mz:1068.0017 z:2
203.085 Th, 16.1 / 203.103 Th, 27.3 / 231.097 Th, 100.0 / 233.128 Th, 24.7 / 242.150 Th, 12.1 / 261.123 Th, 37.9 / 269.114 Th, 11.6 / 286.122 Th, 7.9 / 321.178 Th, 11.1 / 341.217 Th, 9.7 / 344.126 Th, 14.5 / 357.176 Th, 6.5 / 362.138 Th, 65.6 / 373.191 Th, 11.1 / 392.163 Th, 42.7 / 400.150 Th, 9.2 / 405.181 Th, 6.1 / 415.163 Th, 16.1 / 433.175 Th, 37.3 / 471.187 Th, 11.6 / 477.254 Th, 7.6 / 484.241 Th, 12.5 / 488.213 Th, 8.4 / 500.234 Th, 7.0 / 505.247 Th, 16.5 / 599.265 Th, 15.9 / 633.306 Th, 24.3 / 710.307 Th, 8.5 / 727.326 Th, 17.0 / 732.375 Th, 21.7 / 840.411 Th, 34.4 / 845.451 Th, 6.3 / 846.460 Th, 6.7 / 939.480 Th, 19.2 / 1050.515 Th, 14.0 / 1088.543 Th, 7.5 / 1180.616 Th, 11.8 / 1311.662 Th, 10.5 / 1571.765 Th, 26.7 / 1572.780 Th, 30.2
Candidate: TEMAMPYMIQVLQDYSSK
Chance of being right: 99%
Explained intensity: 89% | Backbone bonds with an ion: 12 of 17 | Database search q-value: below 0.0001 | Source protein: Clathrin heavy chain (LMXM_36_1630, E9AST4) | Protein positions: 1608-1625 | Taxon: Leishmania mexicana | Measured neutral mass: 2133.989 Da
Ions assigned: 203.085: MA internal | 203.103: a2 | 231.097: b2 | 233.128: PY-CO internal | 242.150: IQ internal | 261.123: PY internal | 321.178: y3 | 341.217: IQV internal | 344.126: b3-H2O | 357.176: LQD internal | 362.138: b3 | 373.191: MIQ internal | 392.163: MPY internal | 405.181: a4 | 415.163: b4-H2O | 433.175: b4 | 484.241: y4 | 505.247: PYMI internal | 599.265: y5 | 633.306: PYMIQ internal | 710.307: y6-NH3 | 727.326: y6 | 732.375: PYMIQV internal | 840.411: y7 | 939.480: y8 | 1050.515: y9-NH3 | 1180.616: y10 | 1311.662: y11 | 1571.765: y13 | 1572.780: y13 isotope

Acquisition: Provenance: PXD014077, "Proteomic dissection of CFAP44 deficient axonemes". Taxonomy: Leishmania mexicana MHOM/GT/2001/U1103. Conditions of this sample: strain: MHOM/GT/2001/U1103 Cas9 T7; material: flagellar skeletons (axonemes) of promastigotes; genotype: parental (Cas9 T7); extract: detergent- and salt-insoluble flagellar skeleton fraction. enzyme=trypsin. Run on Q Exactive, fragmented with HCD.